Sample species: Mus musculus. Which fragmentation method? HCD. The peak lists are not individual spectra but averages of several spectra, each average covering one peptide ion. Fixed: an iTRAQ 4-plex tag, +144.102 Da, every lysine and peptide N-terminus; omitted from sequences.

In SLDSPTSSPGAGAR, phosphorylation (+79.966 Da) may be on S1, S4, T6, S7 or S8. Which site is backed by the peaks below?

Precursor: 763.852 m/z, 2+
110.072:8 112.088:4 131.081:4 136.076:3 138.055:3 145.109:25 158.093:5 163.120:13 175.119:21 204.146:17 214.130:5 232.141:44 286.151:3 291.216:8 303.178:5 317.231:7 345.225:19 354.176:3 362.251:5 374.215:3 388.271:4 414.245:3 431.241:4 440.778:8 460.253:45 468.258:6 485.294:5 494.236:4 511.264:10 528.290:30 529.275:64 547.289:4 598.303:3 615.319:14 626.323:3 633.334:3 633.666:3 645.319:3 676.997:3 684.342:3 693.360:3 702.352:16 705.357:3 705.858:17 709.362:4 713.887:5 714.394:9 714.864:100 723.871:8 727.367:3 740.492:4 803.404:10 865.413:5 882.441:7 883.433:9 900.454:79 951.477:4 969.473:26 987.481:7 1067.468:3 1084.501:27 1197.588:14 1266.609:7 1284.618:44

The evidence from y9+ at 803.404 and y10+ at 900.454 fits S4 and not T6. Placement on S4 fits b1+ at 232.141, b2+ at 345.225 and b3+ at 460.253; placement on S1 does not. ion(s): y8+ at 702.352, y9+ at 803.404 and y10+ at 900.454 | fits: S4 | does not fit: S7. S4 is the site: SLDS[Phospho]PTSSPGAGAR.

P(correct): 0.99
Assignments: y1+ (175.119); y3+ (303.178); y4+ (374.215); y5+ (431.241); y6+ (528.290); y7+ (615.319); y8+ (702.352); y9+ (803.404); y10+ (900.454); b1+ (232.141); b2+ (345.225); b3+ (460.253); y1-NH3+ (158.093); y3-NH3+ (286.151); y6-NH3+ (511.264); y8-H2O+ (684.342); y10-H2O+ (882.441); y10-NH3+ (883.433); y11-H3PO4+ (969.473); y12-H3PO4+ (1084.501); y13-H3PO4+ (1197.588); b4-H3PO4+ (529.275); b5-H3PO4+ (626.323); a1+ (204.146); a2+ (317.231); prec-H3PO4++ (714.864); int. PGAGA (354.176); imm. R-NH3 (112.088); cleaved tag (145.109)